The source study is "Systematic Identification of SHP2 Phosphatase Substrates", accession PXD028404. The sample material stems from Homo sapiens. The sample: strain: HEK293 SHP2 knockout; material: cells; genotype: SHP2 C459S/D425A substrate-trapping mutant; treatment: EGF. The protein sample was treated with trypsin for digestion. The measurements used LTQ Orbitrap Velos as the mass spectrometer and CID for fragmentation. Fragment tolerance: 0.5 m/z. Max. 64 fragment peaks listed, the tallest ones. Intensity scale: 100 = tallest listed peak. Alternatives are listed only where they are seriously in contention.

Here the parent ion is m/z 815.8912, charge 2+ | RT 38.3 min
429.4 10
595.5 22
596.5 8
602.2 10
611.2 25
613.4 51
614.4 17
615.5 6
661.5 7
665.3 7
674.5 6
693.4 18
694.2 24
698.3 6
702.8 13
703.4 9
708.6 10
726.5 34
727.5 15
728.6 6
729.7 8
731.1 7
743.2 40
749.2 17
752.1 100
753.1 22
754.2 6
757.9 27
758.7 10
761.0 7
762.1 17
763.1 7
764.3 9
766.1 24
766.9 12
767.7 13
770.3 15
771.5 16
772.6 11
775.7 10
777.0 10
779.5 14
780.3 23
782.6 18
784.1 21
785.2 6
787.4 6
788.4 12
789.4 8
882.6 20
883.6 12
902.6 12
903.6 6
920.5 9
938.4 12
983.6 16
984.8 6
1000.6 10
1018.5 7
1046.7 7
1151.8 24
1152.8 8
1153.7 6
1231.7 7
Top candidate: GAPSS(ph)PATGVLPSPQGK (85%); else GAPS(ph)SPATGVLPSPQGK (15%)
The fragments leave the site open.
Modified residues: phosphorylation on S5; Molecular formula: C67H112N19O26P; Theoretical neutral mass: 1629.7764 Da; Protein's organism: Homo sapiens; Order not shown by the fragments: P3-S5, P6-A7, G9-V10, P12-S13, P14-K17
Labelled peaks under the best match:
429.4	y4
613.4	y6
614.4	y6 isotope
726.5	y7
727.5	y7 isotope
743.2	y15-H2O++
749.2	b8
752.1	y15++
787.4	y16++
788.4	b9-H2O
882.6	y9
883.6	y9 isotope
920.5	b11-H3PO4
983.6	y10
1000.6	b11-H2O
1018.5	b11
1151.8	y12
1152.8	y12 isotope